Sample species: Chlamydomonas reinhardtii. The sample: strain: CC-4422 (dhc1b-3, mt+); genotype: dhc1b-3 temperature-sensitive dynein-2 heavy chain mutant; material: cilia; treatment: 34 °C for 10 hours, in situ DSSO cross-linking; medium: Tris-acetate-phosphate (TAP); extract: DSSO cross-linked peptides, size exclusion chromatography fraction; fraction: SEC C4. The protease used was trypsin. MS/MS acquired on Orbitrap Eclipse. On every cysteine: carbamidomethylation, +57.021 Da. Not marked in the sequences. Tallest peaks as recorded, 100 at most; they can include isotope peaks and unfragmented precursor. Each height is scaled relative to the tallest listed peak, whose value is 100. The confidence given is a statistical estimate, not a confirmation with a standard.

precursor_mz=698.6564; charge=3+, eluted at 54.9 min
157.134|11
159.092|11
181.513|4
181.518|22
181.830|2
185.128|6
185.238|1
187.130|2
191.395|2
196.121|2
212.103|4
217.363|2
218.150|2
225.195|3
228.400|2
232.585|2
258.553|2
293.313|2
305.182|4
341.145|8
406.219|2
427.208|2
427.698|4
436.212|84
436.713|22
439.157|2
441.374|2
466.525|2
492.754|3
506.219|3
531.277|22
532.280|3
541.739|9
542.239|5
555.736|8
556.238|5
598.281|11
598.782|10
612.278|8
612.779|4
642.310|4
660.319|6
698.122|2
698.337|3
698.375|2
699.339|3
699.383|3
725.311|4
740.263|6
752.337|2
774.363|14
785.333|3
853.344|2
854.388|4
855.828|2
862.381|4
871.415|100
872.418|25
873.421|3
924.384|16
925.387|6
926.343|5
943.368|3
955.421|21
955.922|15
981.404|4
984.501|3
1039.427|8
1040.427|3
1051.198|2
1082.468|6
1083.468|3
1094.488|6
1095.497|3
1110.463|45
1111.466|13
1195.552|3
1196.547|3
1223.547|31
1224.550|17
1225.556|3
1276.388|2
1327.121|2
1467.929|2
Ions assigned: 218.150 y2, 305.182 y3, 531.277 y5, 660.319 y6, 774.363 y7, 871.415 y8, 436.212 y8(2+), 984.501 y9, 492.754 y9(2+), 862.381 y15(2+), 955.421 y16(2+), 185.128 b2, 752.337 b6, 924.384 b8, 1110.463 b9, 555.736 b9(2+), 1223.547 b10, 612.278 b10(2+), 642.310 y6-H2O, 854.388 y8-NH3, 427.208 y8-H2O(2+), 427.698 y8-NH3(2+), 157.134 a2, 1082.468 a9, 1195.552 a10, 212.103 int(PN), 341.145 int(PNE), 439.157 int(DEHG), 159.092 W immonium, 436.713 y8(2+) isotope, 532.280 y5 isotope, 556.238 b9(2+) isotope, 612.779 b10(2+) isotope, 872.418 y8 isotope, 873.421 y8 2nd isotope, 925.387 b8 isotope, 955.922 y16(2+) isotope, 1083.468 a9 isotope, 1111.466 b9 isotope, 1196.547 a10 isotope, 1224.550 b10 isotope, 1225.556 b10 2nd isotope
Assignment: ALWDEHGDWLPNEPESAK, probability 99%
Molecular formula: C94H132N24O31
Calculated monoisotopic mass: 2092.9490 Da
Precursor error: -0.8 ppm
Intensity explained: 78%
Cleavages seen: 11 of 17
Protein's organism: Chlamydomonas reinhardtii
Neutral mass: 2092.947 Da